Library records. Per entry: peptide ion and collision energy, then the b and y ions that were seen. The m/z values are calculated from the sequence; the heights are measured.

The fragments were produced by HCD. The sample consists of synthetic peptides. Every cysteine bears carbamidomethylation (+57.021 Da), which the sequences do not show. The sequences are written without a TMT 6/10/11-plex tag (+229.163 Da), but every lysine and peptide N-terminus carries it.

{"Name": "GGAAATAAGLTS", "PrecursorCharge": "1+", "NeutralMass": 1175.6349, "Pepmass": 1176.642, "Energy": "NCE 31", "msms": [[207.098, 1, "y2"], [287.192, 8, "b1"], [344.213, 9, "b2"], [415.250, 35, "b3"], [486.287, 68, "b4"], [557.324, 84, "b5"], [658.372, 93, "b6"], [729.409, 100, "b7"], [800.446, 94, "b8"], [857.468, 89, "b9"], [970.552, 69, "b10"], [1071.600, 32, "b11"]]}

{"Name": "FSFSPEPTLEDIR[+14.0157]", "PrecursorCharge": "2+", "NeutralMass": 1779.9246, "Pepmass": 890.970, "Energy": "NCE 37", "msms": [[189.135, 28, "y1"], [302.219, 100, "y2"], [377.239, 15, "b1"], [417.246, 5, "y3"], [464.271, 17, "b2"], [611.339, 12, "b3"], [698.371, 19, "b4"], [795.424, 2, "b5"], [857.473, 10, "y7"], [924.466, 15, "b6"], [1083.568, 6, "y9"], [1122.567, 2, "b8"], [1170.600, 4, "y10"], [1235.651, 1, "b9"], [1317.668, 3, "y11"], [1404.701, 4, "y12"], [1479.720, 6, "b11"]]}

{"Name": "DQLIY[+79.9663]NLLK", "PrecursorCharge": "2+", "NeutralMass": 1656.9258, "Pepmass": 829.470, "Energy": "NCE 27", "msms": [[345.197, 92, "b1"], [376.276, 100, "y1"], [473.256, 44, "b2"], [489.360, 25, "y2"], [586.340, 40, "b3"], [602.444, 14, "y3"], [699.424, 36, "b4"], [716.487, 17, "y4"], [942.453, 11, "b5"], [959.516, 20, "y5"], [1056.496, 12, "b6"], [1072.600, 18, "y6"], [1169.581, 15, "b7"], [1185.685, 17, "y7"], [1282.665, 24, "b8"], [1313.743, 7, "y8"]]}

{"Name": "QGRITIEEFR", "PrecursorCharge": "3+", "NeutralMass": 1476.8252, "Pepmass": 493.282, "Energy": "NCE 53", "msms": [[120.081, 100, "F immonium"], [175.119, 56, "y1"], [286.179, 15, "b3++"], [322.187, 39, "y2"], [342.721, 1, "b4++"], [358.229, 23, "b1"], [393.245, 6, "b5++"], [415.250, 17, "b2"], [451.230, 5, "y3"], [514.309, 2, "b7++"], [580.273, 4, "y4"], [693.357, 3, "y5"], [794.404, 3, "y6"]]}